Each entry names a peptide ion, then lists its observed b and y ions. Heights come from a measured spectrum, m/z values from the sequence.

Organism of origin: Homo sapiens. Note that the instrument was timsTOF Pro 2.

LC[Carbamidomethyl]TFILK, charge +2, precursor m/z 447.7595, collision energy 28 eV
[260.20, 548] y2
[274.12, 617] b2
[373.28, 539] y3
[520.35, 244] y4
[522.24, 383] b4
[621.40, 435] y5
[781.43, 1000] y6

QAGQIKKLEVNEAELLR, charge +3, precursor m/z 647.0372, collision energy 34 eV
[257.12, 475] b3
[288.20, 263] y2
[385.18, 495] b4
[401.29, 222] y3
[530.33, 1000] y4
[601.37, 455] y5
[626.36, 657] b6
[657.37, 778] y11²⁺
[721.42, 828] y12²⁺
[730.41, 869] y6
[754.46, 586] b7
[844.45, 657] y7
[870.50, 374] y15²⁺
[906.02, 677] y16²⁺
[943.52, 545] y8
[996.58, 303] b9
[1072.56, 596] y9
[1185.65, 283] y10
[1313.74, 252] y11

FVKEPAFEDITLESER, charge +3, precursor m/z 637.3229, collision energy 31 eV
[367.69, 309] y6²⁺
[391.19, 271] y3
[504.28, 951] b4
[520.24, 753] y4
[532.26, 148] b9²⁺
[619.80, 161] y10²⁺
[633.32, 271] y5
[672.37, 309] b6
[703.84, 481] y12²⁺
[734.37, 420] y6
[819.44, 123] b7
[847.45, 309] y7
[962.48, 1000] y8
[1063.51, 259] b9

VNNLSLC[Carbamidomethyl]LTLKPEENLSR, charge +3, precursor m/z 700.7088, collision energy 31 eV
[214.12, 742] b2
[593.82, 909] y10²⁺
[650.37, 576] y11²⁺
[730.38, 439] y12²⁺
[830.44, 1000] y14²⁺
[844.42, 742] y7
[886.98, 576] y15²⁺
[944.00, 151] y16²⁺
[1001.03, 500] y17²⁺

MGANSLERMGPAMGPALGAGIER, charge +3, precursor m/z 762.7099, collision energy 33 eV
[260.11, 385] b3
[374.15, 156] b4
[430.21, 521] b8²⁺
[442.25, 656] y9²⁺
[461.18, 229] b5
[470.76, 750] y10²⁺
[474.27, 302] y4
[495.73, 583] b9²⁺
[524.24, 562] b10²⁺
[536.28, 458] y11²⁺
[545.30, 104] y5
[572.77, 354] b11²⁺
[574.27, 354] b6
[602.33, 615] y6
[608.28, 1000] b12²⁺
[620.33, 708] y13²⁺
[648.84, 708] y14²⁺
[702.32, 406] b14²⁺
[703.31, 583] b7
[715.41, 469] y7
[786.36, 729] b16²⁺
[786.45, 125] y8
[792.41, 281] y16²⁺
[856.93, 792] y17²⁺
[859.41, 427] b8
[883.50, 385] y9
[913.47, 260] y18²⁺
[940.52, 260] y10
[956.99, 854] y19²⁺
[990.45, 240] b9
[1014.01, 562] y20²⁺
[1047.47, 260] b10
[1049.53, 406] y21²⁺
[1071.56, 250] y11
[1078.04, 240] y22²⁺
[1142.60, 240] y12
[1144.52, 417] b11
[1215.56, 479] b12
[1239.65, 104] y13
[1346.60, 125] b13
[1403.62, 104] b14

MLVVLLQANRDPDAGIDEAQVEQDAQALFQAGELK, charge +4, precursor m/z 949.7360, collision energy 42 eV
[344.20, 595] b3
[627.36, 286] b11²⁺
[645.36, 262] y6
[669.44, 619] b6
[1253.70, 1000] b11
[1290.67, 238] y12
[1407.68, 857] y26²⁺
[1418.73, 500] y13

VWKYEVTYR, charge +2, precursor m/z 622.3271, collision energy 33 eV
[286.15, 270] b2
[338.18, 284] y2
[439.23, 852] y3
[538.30, 135] y4
[667.34, 662] y5
[830.40, 149] y6
[958.50, 1000] y7

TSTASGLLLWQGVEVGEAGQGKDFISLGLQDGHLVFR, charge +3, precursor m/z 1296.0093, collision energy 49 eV
[505.23, 453] b6
[728.42, 1000] y6
[731.39, 208] b8
[801.44, 792] y14²⁺
[844.48, 490] b9
[1141.61, 528] y10
[1158.62, 396] b11
[1215.64, 490] b12
[1222.14, 245] y23²⁺
[1364.71, 547] y26²⁺
[1428.74, 887] y27²⁺
[1454.81, 208] y13
[1521.78, 434] y28²⁺
[1522.29, 472] b30²⁺
[1634.86, 434] y30²⁺
[1691.40, 226] y31²⁺

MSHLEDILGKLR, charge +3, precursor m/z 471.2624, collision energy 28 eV
[356.14, 456] b3
[416.30, 412] y3
[473.32, 1000] y4
[528.82, 1000] y9²⁺
[586.40, 985] y5
[597.35, 809] y10²⁺
[598.27, 515] b5
[713.29, 162] b6
[814.51, 147] y7
[943.56, 338] y8
[1056.64, 456] y9

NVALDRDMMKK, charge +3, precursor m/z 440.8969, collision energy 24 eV
[275.21, 290] y2
[285.16, 110] b3
[404.71, 610] y6²⁺
[462.23, 650] y7²⁺
[518.77, 770] y8²⁺
[537.29, 470] y4
[554.29, 1000] y9²⁺
[603.82, 410] y10²⁺
[1036.53, 120] y8

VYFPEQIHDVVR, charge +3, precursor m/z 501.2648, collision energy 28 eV
[369.72, 259] y6²⁺
[373.26, 759] y3
[488.28, 722] y4
[498.27, 871] y8²⁺
[546.79, 611] y9²⁺
[620.33, 685] y10²⁺
[625.34, 1000] y5
[738.43, 204] y6
[866.48, 481] y7
[995.53, 185] y8
[1092.58, 889] y9

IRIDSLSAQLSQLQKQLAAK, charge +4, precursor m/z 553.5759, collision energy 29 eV
[270.19, 99] b2
[289.19, 92] y3
[329.72, 158] y6²⁺
[349.71, 140] b6²⁺
[393.23, 202] b7²⁺
[402.27, 198] y4
[450.29, 327] y8²⁺
[498.30, 254] b4
[530.33, 151] y5
[557.83, 294] y10²⁺
[585.34, 1000] b5
[614.37, 147] y11²⁺
[658.42, 81] y6
[678.40, 37] y12²⁺
[698.42, 515] b6
[713.41, 206] b13²⁺
[713.92, 191] y13²⁺
[757.44, 154] y14²⁺
[785.45, 320] b7
[786.48, 625] y7
[856.49, 37] b8
[857.50, 40] y16²⁺
[899.57, 250] y8
[984.55, 107] b9
[1114.66, 195] y10
[1227.74, 279] y11